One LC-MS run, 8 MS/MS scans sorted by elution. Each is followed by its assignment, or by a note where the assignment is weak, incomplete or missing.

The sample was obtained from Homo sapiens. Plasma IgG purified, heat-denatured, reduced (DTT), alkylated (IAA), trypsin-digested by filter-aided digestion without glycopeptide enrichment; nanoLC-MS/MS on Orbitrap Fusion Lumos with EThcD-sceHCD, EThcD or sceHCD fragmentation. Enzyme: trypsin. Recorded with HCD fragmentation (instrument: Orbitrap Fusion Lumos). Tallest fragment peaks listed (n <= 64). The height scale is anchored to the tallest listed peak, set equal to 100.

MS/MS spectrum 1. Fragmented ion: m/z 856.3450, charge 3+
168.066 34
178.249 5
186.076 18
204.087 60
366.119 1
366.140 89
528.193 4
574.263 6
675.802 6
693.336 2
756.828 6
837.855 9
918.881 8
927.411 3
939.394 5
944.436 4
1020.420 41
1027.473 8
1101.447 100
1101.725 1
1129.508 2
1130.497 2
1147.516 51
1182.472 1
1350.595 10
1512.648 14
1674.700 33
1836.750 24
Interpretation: no confident match

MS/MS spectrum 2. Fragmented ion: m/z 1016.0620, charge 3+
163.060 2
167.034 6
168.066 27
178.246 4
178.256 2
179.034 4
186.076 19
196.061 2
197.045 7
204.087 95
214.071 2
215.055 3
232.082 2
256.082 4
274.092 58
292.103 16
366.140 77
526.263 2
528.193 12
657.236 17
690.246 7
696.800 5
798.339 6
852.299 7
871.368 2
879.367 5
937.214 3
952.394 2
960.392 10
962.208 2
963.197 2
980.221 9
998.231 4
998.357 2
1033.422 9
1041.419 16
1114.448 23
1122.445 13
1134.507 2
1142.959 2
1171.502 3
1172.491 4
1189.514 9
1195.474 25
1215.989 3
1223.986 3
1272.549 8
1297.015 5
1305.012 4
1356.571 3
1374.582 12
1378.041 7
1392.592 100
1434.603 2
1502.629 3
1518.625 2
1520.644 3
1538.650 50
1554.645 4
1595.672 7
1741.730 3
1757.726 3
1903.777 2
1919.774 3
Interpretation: no confident match

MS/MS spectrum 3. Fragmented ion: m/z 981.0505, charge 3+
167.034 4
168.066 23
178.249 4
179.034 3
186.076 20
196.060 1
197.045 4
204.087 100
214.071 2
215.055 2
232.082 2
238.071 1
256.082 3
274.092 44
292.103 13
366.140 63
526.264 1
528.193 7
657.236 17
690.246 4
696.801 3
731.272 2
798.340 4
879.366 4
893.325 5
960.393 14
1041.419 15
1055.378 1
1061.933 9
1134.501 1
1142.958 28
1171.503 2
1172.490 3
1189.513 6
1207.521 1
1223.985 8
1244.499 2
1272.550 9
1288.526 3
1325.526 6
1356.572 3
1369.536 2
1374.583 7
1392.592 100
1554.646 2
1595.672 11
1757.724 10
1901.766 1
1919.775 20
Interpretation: unidentified

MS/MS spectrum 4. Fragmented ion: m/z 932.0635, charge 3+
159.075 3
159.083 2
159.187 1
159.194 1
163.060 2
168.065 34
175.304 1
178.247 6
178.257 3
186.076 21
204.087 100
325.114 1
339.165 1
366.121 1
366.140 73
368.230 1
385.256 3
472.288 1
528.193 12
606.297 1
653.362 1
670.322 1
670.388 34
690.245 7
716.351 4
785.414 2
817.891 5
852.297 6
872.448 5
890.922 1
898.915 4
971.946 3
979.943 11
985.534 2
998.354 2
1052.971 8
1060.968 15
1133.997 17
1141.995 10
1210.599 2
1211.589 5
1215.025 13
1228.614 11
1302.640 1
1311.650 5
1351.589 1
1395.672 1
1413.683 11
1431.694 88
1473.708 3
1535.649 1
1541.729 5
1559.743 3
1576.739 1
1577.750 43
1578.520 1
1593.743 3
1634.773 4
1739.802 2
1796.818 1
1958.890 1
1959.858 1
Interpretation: EN[+1565.5601]ISDPTSPLR 90%
Fragment annotation:
385.26 y3
472.29 y4
670.39 y6
785.41 y7
872.45 y8
985.53 y9
368.23 y3-NH3
653.36 y6-NH3
339.17 b3-H2O
168.07 HexNAc-2H2O oxonium
186.08 HexNAc-H2O oxonium
204.09 HexNAc oxonium
366.14 HexHexNAc oxonium
528.19 Hex2HexNAc oxonium
716.35 Y1(2+)
817.89 Y2(2+)
890.92 Y2+Fuc(2+)
898.92 Y3(2+)
979.94 Y4(2+)
1060.97 Y5(2+)
1228.61 Y0
1431.69 Y1
1577.75 Y1+Fuc
1634.77 Y2
1796.82 Y3
1958.89 Y4

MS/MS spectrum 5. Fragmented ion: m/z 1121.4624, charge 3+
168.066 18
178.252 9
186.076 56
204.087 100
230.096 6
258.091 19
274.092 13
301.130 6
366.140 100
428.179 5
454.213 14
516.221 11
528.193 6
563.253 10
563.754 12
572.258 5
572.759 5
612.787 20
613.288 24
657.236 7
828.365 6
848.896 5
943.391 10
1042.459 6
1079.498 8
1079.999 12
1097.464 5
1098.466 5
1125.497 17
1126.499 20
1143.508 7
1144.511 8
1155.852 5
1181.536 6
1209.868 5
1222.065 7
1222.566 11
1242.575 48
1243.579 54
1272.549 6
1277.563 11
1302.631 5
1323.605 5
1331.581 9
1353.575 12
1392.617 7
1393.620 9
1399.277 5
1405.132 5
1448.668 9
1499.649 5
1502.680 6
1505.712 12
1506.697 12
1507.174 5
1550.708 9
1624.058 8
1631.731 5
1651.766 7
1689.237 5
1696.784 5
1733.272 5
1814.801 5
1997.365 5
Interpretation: unassigned

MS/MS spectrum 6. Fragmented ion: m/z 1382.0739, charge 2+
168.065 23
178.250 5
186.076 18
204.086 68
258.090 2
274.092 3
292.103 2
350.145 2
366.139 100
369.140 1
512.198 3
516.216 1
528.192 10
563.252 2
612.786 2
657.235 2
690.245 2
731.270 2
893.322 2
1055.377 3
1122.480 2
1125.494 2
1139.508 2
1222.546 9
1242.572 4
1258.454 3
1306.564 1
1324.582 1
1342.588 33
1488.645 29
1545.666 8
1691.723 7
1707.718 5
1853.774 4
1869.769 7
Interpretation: not identified

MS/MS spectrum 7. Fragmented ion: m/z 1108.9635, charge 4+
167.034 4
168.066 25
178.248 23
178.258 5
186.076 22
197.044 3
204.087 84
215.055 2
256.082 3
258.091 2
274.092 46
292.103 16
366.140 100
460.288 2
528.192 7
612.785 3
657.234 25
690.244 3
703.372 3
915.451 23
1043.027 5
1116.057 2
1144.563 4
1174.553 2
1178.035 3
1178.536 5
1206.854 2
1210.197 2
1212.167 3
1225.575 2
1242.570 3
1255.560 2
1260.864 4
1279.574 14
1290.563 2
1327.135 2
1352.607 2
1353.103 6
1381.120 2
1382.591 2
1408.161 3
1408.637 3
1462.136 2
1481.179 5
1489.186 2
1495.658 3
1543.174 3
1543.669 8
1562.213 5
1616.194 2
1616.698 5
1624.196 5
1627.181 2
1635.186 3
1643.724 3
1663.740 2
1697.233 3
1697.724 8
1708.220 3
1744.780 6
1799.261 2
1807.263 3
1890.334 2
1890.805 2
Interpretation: no confident match

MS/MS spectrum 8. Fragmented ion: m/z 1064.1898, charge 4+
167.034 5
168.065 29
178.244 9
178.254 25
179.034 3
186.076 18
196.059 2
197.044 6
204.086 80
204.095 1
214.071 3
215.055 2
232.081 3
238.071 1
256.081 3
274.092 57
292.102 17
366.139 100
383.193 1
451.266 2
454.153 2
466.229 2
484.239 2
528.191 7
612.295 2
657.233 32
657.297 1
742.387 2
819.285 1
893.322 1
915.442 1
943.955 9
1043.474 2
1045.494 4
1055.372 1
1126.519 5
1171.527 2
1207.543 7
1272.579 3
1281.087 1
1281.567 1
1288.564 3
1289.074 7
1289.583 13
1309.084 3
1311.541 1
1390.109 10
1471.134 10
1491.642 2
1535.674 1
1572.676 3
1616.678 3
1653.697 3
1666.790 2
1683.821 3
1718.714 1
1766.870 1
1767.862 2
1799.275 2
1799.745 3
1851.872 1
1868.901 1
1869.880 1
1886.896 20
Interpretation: LAN[+2569.9046]LTQGEDQYYLR 90%
Fragment annotation:
451.27 y3
742.39 y5
1043.47 y8
1171.53 y9
1272.58 y10
168.07 HexNAc-2H2O oxonium
186.08 HexNAc-H2O oxonium
204.09 HexNAc oxonium
274.09 NeuAc-H2O oxonium
292.10 NeuAc oxonium
366.14 HexHexNAc oxonium
528.19 Hex2HexNAc oxonium
657.23 HexHexNAcNeuAc oxonium
943.96 Y1(2+)
1045.49 Y2(2+)
1126.52 Y3(2+)
1207.54 Y4(2+)
1288.56 Y5(2+)
1683.82 Y0
1886.90 Y1
1289.07 Y5(2+)+i
1289.58 Y5(2+)+2i